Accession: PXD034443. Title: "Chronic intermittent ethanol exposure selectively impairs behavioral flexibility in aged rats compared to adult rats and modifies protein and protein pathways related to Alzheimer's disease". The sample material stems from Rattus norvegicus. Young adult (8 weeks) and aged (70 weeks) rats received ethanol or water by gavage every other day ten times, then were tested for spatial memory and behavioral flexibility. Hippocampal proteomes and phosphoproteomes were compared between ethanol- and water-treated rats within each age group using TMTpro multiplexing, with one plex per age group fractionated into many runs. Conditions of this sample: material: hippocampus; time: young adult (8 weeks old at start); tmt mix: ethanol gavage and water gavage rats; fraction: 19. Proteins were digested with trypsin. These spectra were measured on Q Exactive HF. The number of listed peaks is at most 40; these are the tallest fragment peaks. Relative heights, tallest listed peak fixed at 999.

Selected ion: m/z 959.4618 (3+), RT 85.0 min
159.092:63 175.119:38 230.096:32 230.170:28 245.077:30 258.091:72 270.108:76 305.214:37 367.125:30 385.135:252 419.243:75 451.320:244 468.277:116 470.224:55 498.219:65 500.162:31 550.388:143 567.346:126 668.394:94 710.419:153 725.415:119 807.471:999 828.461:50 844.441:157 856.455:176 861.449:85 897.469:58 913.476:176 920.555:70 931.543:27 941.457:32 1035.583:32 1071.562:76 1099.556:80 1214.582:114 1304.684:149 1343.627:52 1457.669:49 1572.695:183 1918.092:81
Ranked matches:
1) (tmtpro)-YVTGMGWDENDPGDDLPC(cam)VK(tmtpro) [99%]
Modifications: a TMTpro tag on the N-terminus, carbamidomethylation on C18 and a TMTpro tag on K20 | Formula: C113[13C]14H192N26[15N]4O41S2 | Calculated mass: 2875.3654 Da | Matched intensity: 85% | Bonds covered: 17 of 19 | Protein: Transmembrane protein 132B (Tmem132b, A0A0G2K3D9) | Position in protein: 144-163 | Taxon: Rattus norvegicus | Order taken from the database: P12-D14
Interpreted peaks:
  451.32 y1
  550.39 y2
  710.42 y3
  807.47 y4
  920.56 y5
  1035.58 y6
  1304.68 y9
  468.28 b1
  567.35 b2
  668.39 b3
  725.42 b4
  856.46 b5
  913.48 b6
  1099.56 b7
  1214.58 b8
  1343.63 b9
  1457.67 b10
  1572.70 b11
  828.46 a5
  1071.56 a7
  230.10 internal PC(cam)-CO
  245.08 internal DE
  258.09 internal PC(cam)
  270.11 internal DPG
  385.14 internal DPGD
  498.22 internal PGDDL
  159.09 immonium W
  305.21 cleaved tag